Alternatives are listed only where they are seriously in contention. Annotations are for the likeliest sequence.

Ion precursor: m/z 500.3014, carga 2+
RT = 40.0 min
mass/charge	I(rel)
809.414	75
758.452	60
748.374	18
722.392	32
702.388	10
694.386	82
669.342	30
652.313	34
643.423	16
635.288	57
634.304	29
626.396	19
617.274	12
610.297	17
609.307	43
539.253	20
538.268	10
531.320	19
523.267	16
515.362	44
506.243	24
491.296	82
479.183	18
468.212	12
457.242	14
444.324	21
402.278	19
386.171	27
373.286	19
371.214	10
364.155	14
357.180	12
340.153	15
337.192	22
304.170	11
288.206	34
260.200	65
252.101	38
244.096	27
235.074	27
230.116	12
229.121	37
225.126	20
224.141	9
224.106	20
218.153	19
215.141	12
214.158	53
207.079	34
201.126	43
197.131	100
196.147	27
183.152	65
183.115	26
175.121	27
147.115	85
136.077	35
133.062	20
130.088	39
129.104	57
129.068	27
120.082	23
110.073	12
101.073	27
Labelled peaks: 147.12 [y1 +K], 260.20 [y2 +L], 373.29 [y3 +I], 444.32 [y4 +A], 515.36 [y5 +A], 643.42 [y6 +Q], 758.45 [y7 +D], 357.18 [b3 +QID], 129.10 [y1-18], 130.09 [y1-17], 626.40 [y6-17], 371.21 [y7-17(2+)], 224.14 [b2-18], 225.13 [b2-17], 340.15 [b3-17], 468.21 [b4-17], 538.27 [b5-18], 539.25 [b5-17], 609.31 [b6-18], 610.30 [b6-17], 722.39 [b7-18], 101.07 [a1], 214.16 [a2], 491.30 [parent-18(2+)], 386.17 [int. DQAA]
Best hit: QIDQAAILK, almost certain
Molecular formula: C44H78N12O14
Error: +12.2 ppm
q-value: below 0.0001
Neutral mass: 998.588 Da
Order not shown by the fragments: Q1-I2

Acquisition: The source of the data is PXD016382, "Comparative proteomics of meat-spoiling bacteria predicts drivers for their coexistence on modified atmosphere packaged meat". The sample: material: bacterial cells; medium: meat simulation medium; time: exponential growth phase. The protease used was trypsin. The spectra come from Q Exactive HF-X, and fragmentation was by HCD.